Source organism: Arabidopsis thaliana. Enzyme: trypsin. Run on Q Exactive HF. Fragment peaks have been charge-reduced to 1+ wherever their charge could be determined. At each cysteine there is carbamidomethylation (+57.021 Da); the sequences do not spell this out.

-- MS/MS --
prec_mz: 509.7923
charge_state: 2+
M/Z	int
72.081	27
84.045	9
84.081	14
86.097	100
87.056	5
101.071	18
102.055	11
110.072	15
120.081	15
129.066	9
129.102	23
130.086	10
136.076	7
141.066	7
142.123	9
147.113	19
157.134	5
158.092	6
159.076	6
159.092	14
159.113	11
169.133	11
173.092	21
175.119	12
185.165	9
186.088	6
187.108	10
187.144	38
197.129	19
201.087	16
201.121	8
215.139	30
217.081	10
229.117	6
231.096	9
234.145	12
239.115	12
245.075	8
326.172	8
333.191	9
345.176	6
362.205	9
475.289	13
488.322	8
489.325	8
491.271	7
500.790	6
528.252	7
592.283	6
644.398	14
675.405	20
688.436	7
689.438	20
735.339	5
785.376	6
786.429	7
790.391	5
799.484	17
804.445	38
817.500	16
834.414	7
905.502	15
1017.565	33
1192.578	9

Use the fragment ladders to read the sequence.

Converting the precursor at m/z 509.7923 (2+) to neutral mass gives 1017.570 Da.

From the C-terminus, the y series, with water plus one proton (19.018) as its origin:
y1 147.113: +128.095 = K
y2 234.145: +87.032 = S
y3 362.205: +128.060 = Q
y4 475.289: +113.084 = L/I
y6 675.405: +200.116 = tentatively L/I + S, or T + V, order unknown
y7 804.445: +129.040 = E
y8 905.502: +101.057 = T
Last y ion to whole peptide (MH+): 113.08 = L/I

From these steps alone: LTE<200.116>LQSK. L = Leu or Ile.

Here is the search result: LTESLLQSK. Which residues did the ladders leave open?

SL accounts for the 200.116 gap (calc. 200.116).
Whole peptide: calculated 1017.571 Da, measured 1017.570.

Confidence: 0.99
Labelled peaks:
147.113	y1 +K
234.145	y2 +S
362.205	y3 +Q
475.289	y4 +L
675.405	y6 +SL
804.445	y7 +E
905.502	y8 +T
215.139	b2 +LT
129.102	y1-H2O
130.086	y1-NH3
345.176	y3-NH3
786.429	y7-H2O
197.129	b2-H2O
326.172	b3-H2O
187.144	a2
500.790	parent-H2O(2+)
84.045	imm. E-H2O
84.081	imm. K-NH3
86.097	imm. L/I
101.071	imm. Q
102.055	imm. E